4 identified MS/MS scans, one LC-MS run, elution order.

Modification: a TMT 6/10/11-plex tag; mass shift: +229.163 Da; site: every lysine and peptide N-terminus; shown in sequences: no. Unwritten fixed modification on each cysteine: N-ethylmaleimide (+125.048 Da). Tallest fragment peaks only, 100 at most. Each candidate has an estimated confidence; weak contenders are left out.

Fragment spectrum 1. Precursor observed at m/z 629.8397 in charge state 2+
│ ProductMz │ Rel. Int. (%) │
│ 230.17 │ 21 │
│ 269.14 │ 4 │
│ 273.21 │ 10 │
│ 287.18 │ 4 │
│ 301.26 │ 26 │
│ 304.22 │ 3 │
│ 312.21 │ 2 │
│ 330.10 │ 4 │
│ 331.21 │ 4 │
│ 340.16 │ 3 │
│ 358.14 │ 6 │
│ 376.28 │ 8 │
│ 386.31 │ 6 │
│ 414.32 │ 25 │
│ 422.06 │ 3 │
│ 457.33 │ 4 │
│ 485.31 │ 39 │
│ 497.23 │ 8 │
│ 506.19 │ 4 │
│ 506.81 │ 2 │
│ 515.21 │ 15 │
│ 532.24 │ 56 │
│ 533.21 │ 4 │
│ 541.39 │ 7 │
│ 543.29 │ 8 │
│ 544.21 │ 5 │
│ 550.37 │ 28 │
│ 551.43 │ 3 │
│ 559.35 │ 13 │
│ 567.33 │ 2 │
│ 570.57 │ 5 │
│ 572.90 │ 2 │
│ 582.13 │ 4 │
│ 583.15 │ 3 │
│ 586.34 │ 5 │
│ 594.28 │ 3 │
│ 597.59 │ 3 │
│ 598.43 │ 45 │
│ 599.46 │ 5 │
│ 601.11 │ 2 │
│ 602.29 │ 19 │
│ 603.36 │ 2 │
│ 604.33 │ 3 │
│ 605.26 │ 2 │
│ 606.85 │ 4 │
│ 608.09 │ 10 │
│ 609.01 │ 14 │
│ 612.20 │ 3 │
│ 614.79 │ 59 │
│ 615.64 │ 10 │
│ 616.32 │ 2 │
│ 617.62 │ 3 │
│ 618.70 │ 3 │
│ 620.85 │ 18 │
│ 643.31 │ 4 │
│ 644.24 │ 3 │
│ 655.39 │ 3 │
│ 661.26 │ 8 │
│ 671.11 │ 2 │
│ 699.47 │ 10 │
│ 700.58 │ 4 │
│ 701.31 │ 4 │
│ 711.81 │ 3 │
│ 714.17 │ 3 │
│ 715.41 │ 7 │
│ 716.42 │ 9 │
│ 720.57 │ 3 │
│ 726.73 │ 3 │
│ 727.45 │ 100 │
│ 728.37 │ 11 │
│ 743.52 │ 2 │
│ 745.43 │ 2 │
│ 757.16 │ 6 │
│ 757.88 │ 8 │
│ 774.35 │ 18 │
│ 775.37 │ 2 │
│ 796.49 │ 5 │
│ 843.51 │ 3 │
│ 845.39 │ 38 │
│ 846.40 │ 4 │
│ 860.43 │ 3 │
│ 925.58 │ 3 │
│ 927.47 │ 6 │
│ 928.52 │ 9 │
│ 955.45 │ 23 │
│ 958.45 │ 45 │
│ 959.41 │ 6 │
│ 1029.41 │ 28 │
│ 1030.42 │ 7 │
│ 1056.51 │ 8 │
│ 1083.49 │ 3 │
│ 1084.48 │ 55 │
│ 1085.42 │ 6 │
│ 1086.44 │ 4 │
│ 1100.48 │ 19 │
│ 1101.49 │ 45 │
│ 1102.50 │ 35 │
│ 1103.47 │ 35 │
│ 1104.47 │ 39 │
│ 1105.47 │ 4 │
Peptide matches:
- ALALECER - very strong, 99%
Order taken from the database: none
Marked peaks:
| m/z | ion |
|---|---|
| 273.21 | a_1 |
| 287.18 | y_2-17 |
| 301.26 | b_1 |
| 304.22 | y_2 |
| 386.31 | a_2 |
| 414.32 | b_2 |
| 457.33 | a_3 |
| 485.31 | b_3 |
| 515.21 | y_3-17 |
| 532.24 | y_3 |
| 533.21 | y_3 isotope |
| 598.43 | b_4 |
| 599.46 | b_4 isotope |
| 620.85 | precursor-18^2 |
| 643.31 | y_4-18 |
| 661.26 | y_4 |
| 699.47 | a_5 |
| 727.45 | b_5 |
| 728.37 | b_5 isotope |
| 774.35 | y_5 |
| 775.37 | y_5 isotope |
| 845.39 | y_6 |
| 846.40 | y_6 isotope |
| 927.47 | a_6 |
| 955.45 | b_6 |
| 958.45 | y_7 |
| 959.41 | y_7 isotope |
| 1084.48 | b_7 |
| 1085.42 | b_7 isotope |

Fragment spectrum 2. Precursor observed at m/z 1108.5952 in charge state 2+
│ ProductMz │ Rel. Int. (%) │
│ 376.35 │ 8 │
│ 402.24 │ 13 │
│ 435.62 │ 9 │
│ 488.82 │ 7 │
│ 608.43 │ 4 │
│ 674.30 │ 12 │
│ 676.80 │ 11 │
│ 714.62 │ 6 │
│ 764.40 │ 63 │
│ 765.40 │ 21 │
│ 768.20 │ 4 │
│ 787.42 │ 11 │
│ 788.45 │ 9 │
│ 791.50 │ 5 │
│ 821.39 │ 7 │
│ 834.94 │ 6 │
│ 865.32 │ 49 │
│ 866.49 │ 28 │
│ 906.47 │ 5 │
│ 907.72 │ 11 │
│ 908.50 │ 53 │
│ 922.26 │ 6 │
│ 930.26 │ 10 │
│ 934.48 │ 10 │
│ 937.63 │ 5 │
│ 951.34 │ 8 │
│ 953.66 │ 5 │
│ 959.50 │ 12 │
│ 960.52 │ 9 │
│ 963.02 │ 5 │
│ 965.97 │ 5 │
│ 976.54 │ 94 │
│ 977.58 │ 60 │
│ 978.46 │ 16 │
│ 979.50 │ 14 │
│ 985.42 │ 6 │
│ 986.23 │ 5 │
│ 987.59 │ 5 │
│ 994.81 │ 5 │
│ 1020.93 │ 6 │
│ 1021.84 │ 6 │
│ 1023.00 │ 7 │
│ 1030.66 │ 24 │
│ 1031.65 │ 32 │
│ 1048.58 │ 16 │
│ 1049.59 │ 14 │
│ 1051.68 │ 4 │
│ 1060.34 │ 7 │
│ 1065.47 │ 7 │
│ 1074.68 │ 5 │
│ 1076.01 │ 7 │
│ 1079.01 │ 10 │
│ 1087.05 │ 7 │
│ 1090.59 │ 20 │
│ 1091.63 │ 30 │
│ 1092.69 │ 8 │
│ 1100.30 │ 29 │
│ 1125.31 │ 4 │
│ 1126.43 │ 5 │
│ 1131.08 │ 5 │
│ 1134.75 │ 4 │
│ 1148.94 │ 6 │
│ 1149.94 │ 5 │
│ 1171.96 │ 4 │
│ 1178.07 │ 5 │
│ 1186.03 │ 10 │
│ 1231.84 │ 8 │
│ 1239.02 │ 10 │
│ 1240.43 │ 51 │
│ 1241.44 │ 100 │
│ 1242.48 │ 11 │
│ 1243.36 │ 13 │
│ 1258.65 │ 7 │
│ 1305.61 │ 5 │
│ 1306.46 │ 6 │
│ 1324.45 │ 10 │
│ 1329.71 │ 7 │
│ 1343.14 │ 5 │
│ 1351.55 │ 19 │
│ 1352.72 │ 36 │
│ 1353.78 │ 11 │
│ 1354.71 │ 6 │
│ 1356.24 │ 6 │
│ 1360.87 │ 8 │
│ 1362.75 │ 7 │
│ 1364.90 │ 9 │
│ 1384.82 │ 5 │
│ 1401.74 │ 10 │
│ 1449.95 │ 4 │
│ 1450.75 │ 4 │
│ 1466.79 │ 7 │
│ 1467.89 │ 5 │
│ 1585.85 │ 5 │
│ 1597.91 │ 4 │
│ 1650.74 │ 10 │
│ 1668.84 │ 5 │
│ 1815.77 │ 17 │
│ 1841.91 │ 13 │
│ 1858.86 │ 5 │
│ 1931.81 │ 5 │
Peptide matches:
- GDFSNDIFDNKEK - very strong, 99%
Order taken from the database: G1-D2, F3-N5, N10-E12
Marked peaks:
| m/z | ion |
|---|---|
| 376.35 | y_1 |
| 402.24 | b_2 |
| 676.80 | y_7^2 |
| 865.32 | b_6 |
| 866.49 | b_6 isotope |
| 959.50 | y_4-17 |
| 960.52 | y_4-17 isotope |
| 976.54 | y_4 |
| 977.58 | y_4 isotope |
| 978.46 | b_7 |
| 1091.63 | y_5 |
| 1092.69 | y_5 isotope |
| 1100.30 | precursor-17^2 |
| 1240.43 | b_9 |
| 1466.79 | y_8 |
| 1467.89 | y_8 isotope |
| 1650.74 | y_10-17 |

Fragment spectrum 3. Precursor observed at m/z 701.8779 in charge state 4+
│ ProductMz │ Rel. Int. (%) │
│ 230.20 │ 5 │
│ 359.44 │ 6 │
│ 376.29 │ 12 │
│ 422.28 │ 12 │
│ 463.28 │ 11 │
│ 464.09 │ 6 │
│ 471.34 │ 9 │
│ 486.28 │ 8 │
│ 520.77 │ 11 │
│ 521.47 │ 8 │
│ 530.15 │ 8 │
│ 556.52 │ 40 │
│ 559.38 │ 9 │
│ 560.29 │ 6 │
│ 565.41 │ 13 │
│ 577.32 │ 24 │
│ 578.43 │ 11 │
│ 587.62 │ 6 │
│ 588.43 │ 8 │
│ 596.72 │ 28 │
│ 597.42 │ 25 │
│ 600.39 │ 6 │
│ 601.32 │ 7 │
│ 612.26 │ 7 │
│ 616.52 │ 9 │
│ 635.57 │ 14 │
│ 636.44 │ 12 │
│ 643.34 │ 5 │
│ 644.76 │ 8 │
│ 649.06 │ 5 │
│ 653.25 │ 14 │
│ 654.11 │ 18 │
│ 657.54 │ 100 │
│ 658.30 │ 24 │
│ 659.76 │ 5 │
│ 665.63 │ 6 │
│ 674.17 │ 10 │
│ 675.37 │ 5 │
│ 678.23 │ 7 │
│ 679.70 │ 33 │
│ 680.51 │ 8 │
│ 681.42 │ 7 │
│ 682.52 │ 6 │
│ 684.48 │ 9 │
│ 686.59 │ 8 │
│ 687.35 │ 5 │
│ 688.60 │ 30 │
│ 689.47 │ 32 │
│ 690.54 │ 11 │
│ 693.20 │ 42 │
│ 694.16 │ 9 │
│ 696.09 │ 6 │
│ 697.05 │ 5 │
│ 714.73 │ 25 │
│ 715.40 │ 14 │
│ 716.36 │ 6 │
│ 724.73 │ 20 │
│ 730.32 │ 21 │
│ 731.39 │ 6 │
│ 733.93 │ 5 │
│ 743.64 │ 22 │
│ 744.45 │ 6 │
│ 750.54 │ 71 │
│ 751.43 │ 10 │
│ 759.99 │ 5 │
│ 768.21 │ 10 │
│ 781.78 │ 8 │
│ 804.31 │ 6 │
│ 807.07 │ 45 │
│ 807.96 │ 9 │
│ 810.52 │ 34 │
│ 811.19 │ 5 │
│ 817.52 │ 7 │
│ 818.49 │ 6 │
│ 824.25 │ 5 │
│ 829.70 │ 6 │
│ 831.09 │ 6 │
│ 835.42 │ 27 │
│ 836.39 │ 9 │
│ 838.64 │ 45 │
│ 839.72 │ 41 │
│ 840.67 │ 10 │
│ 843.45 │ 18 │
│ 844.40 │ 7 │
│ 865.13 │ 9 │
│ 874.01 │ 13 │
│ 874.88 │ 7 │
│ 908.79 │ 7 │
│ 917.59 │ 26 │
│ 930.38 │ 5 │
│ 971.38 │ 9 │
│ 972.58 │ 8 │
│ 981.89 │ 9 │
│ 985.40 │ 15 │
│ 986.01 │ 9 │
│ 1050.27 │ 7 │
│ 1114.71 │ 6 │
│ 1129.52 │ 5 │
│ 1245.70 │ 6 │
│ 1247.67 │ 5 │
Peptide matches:
- NEQELQSACAALKEENSK - very strong, 99%
Order taken from the database: N1-Q3
Marked peaks:
| m/z | ion |
|---|---|
| 376.29 | y_1 |
| 463.28 | y_2 |
| 559.38 | y_3-18 or y_10^3 |
| 577.32 | y_3 |
| 578.43 | y_3 isotope |
| 601.32 | b_3 |
| 679.70 | b_9^2 |
| 714.73 | b_10^2 |
| 724.73 | y_9^2 |
| 730.32 | b_4 |
| 731.39 | b_4 isotope |
| 750.54 | b_11^2 |
| 807.07 | b_12^2 |
| 835.42 | y_5 |
| 836.39 | y_5 isotope |
| 838.64 | y_10^2 |
| 843.45 | b_5 |
| 844.40 | b_5 isotope |
| 865.13 | y_11-18^2 |
| 874.01 | y_11^2 |
| 917.59 | y_12^2 |
| 971.38 | b_6 |
| 981.89 | y_13^2 |
| 985.40 | b_13^2 |
| 1050.27 | b_14^2 |
| 1114.71 | b_15^2 |
| 1129.52 | b_8 |

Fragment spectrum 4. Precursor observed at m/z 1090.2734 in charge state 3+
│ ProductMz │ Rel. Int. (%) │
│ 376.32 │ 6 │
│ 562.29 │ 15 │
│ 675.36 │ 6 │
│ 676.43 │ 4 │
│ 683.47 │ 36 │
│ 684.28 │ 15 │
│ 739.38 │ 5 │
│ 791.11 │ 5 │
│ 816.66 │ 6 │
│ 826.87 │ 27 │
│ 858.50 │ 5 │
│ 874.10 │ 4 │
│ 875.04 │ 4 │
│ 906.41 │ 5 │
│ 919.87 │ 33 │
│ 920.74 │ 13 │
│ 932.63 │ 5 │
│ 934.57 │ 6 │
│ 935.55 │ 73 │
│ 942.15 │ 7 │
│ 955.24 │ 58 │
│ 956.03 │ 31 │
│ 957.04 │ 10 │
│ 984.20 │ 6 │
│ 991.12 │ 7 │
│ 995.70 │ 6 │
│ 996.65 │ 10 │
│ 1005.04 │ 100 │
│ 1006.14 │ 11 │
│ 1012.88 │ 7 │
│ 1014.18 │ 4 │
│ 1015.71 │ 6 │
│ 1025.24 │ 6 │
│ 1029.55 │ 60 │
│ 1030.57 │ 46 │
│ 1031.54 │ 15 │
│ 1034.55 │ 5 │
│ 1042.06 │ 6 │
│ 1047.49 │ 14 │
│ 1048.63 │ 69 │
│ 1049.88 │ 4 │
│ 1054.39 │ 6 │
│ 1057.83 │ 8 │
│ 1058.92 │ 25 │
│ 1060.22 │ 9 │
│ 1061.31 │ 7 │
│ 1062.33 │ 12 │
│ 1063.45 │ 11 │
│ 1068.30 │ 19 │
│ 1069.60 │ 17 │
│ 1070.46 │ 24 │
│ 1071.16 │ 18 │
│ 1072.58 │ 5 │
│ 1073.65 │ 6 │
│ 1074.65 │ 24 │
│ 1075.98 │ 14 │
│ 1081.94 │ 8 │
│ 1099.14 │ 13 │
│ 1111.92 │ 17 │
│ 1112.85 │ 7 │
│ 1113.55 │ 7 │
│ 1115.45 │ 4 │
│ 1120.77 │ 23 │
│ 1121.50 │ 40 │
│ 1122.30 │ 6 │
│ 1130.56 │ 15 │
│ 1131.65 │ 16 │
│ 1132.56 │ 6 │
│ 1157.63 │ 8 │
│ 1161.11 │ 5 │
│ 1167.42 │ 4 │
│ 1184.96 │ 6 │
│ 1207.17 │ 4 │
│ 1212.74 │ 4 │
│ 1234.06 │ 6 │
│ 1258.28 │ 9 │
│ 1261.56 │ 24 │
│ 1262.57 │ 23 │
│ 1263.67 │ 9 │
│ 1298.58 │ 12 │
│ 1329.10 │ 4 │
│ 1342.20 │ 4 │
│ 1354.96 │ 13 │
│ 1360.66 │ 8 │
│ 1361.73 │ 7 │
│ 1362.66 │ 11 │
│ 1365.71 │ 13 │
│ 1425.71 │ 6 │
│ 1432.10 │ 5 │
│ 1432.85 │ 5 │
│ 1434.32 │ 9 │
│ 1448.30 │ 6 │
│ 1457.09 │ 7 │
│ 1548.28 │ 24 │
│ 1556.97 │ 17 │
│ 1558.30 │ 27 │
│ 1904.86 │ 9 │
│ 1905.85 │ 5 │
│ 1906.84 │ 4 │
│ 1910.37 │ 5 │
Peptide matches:
- KNRPPGAADNTAWAVMTPQELWK - very strong, 99%
Order taken from the database: K1-D9, N10-T11, Q19-E20
Marked peaks:
| m/z | ion |
|---|---|
| 376.32 | y_1 |
| 562.29 | y_2 |
| 675.36 | y_3 |
| 683.47 | b_9^2 or b_2-18 |
| 791.11 | b_11^2 |
| 826.87 | b_12^2 |
| 919.87 | b_13^2 |
| 932.63 | y_5 |
| 955.24 | b_14^2 |
| 995.70 | b_15-18^2 |
| 1005.04 | b_15^2 |
| 1029.55 | y_6 |
| 1030.57 | y_6 isotope |
| 1034.55 | b_5-17 |
| 1070.46 | b_16^2 |
| 1113.55 | y_7-17 |
| 1120.77 | b_17^2 |
| 1130.56 | y_7 |
| 1261.56 | y_8 |
| 1262.57 | y_8 isotope |
| 1360.66 | y_9 |
| 1361.73 | y_9 isotope |
| 1365.71 | b_9 |

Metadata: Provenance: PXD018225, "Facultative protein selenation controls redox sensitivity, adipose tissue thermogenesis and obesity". The sample was taken from Mus musculus. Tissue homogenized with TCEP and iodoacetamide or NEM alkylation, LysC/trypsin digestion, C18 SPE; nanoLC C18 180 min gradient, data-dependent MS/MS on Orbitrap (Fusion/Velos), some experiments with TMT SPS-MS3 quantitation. The digestion used trypsin. Spectra from LTQ Orbitrap Velos, fragmentation method CID. Low-resolution MS/MS; allow 0.5 m/z on fragment masses.